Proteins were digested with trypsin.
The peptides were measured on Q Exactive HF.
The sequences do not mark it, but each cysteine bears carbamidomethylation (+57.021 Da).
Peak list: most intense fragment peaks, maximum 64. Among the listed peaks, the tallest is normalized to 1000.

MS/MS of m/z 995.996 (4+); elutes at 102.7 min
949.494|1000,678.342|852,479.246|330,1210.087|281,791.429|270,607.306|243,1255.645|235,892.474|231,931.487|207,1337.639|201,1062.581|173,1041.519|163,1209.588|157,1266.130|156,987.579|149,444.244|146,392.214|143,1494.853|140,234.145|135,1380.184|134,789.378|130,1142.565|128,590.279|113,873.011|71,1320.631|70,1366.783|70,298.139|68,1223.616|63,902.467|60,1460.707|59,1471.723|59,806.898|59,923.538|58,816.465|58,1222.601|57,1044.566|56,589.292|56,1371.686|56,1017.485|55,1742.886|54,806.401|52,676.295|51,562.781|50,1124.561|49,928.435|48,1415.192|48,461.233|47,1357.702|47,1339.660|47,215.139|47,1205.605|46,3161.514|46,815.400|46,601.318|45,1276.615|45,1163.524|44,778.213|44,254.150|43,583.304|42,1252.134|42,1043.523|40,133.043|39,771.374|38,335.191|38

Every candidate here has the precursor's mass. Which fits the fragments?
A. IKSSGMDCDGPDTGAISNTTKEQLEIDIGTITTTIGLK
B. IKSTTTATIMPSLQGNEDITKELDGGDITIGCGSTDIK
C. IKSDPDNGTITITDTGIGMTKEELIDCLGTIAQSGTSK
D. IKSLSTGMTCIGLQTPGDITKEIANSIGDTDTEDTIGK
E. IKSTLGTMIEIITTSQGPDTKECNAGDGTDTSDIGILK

Candidate C: IKSDPDNGTITITDTGIGMTKEELIDCLGTIAQSGTSK.

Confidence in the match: 99%
Peak assignments:
- imm(C(cam)), 133.043
- internal TI, 215.139
- y2, 234.145
- y3, 335.191
- y4, 392.214
- b4, 444.244
- y5-H2O, 461.233
- y5, 479.246
- b11-H2O^2+, 562.781
- y6-H2O, 589.292
- y6-NH3, 590.279
- y6, 607.306
- y7, 678.342
- y8, 791.429
- b16-H2O^2+, 806.401
- b16-NH3^2+, 806.898
- b16^2+, 815.400
- y9, 892.474
- b9, 928.435
- y10-H2O, 931.487
- y10, 949.494
- b10, 1041.519
- y11-H2O, 1044.566
- y11, 1062.581
- b11-H2O, 1124.561
- b11, 1142.565
- b23^2+, 1209.588
- b23^2+ isotope, 1210.087
- y12, 1222.601
- b12, 1255.645
- b24^2+, 1266.130
- y13, 1337.639
- b13-NH3, 1339.660
- b26-NH3^2+, 1371.686
- b26^2+, 1380.184
- b14, 1471.723
- b17, 1742.886